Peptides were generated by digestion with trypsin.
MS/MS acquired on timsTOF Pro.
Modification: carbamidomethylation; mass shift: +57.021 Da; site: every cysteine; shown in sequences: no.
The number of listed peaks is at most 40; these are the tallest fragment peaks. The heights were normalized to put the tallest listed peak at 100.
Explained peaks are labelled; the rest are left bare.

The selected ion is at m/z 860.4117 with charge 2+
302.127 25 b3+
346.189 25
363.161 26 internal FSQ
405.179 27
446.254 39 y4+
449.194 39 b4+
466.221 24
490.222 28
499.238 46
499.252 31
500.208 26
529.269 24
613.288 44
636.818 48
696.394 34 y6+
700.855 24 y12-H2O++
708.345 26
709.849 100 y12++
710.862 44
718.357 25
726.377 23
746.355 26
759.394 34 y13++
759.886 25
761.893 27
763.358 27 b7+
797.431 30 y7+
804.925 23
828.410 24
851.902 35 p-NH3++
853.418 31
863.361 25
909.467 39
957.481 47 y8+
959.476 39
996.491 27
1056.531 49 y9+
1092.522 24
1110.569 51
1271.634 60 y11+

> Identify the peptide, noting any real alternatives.
DSVFSQVCTHLDALK
Confidence: very strong
Not ruled out: none close

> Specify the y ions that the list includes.
y4, y6, y7, y8, y9, y11, y12 and y13.